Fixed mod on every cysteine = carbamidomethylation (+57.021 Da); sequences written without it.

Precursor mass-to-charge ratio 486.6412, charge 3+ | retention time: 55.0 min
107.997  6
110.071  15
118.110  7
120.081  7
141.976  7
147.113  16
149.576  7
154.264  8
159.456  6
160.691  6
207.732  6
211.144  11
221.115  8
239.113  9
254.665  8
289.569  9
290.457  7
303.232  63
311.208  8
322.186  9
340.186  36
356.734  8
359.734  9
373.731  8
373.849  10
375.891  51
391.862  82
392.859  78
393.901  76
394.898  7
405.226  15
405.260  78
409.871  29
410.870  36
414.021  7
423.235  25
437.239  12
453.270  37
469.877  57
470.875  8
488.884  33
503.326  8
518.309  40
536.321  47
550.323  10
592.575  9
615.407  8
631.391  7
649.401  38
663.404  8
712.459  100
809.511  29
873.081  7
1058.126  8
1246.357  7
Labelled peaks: 712.459 [y6], 405.260 [y7(2+)], 536.321 [b5], 518.309 [b5-H2O], 649.401 [b6], 453.270 [internal PIEI], 340.186 [internal PIE], 809.511 [y7], 423.235 [b4], 147.113 [y1], 405.226 [b4-H2O], 110.071 [immonium H], 437.239 [internal PPIE], 550.323 [internal PPIEI], 322.186 [b3], 615.407 [y5], 373.731 [b7(2+)], 663.404 [internal PPIEII], 356.734 [y6(2+)], 631.391 [b6-H2O]
Possible peptides:
  AIHTLLPPIEIIK 99%
Mods: none | Precursor error: +0.0 ppm | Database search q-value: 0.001 | Source protein: Magnesium-chelatase subunit ChlD (chlD, P72772) | Organism: Synechocystis sp.

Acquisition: organism=Synechocystis sp. PCC 6803. Digestion: trypsin. Data acquired on Q Exactive HF.